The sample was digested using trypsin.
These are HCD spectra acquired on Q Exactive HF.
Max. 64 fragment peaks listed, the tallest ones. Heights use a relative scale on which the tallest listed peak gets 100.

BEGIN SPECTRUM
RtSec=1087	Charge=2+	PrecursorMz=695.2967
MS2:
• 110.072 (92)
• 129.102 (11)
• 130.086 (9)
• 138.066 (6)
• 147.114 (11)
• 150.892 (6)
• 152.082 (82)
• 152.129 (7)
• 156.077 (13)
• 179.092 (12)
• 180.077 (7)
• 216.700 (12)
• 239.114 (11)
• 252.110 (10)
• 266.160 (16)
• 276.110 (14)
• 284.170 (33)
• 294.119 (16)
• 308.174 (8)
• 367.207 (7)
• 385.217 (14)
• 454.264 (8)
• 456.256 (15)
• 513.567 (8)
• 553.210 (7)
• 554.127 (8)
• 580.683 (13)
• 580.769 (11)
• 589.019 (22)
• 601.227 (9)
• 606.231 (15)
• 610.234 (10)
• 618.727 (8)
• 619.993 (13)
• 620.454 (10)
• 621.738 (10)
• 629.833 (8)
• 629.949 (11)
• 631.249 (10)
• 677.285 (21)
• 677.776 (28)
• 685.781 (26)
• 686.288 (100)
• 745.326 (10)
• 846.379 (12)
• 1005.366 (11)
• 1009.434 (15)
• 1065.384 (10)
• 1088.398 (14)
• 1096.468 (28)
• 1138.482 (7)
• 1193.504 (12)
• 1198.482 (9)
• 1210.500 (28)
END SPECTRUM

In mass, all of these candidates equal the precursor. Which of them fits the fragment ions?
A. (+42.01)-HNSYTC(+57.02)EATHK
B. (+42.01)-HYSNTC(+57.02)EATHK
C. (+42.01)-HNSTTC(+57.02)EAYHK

It is A, (+42.01)-HNSYTC(+57.02)EATHK. b and y ion matches: 12 for A, 9 for B and 7 for C.

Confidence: 90%
Peaks accounted for: 147.114 (y1+), 284.170 (y2+), 385.217 (y3+), 456.256 (y4+), 745.326 (y6+), 846.379 (y7+), 1009.434 (y8+), 1096.468 (y9+), 1210.500 (y10+), 180.077 (b1+), 294.119 (b2+), 1005.366 (b8+), 129.102 (y1-H2O+), 130.086 (y1-NH3+), 266.160 (y2-H2O+), 367.207 (y3-H2O+), 1193.504 (y10-NH3+), 276.110 (b2-H2O+), 1088.398 (b9-H2O+), 152.082 (a1+), 686.288 (precursor-H2O++), 239.114 (int. TH), 110.072 (Imm-H)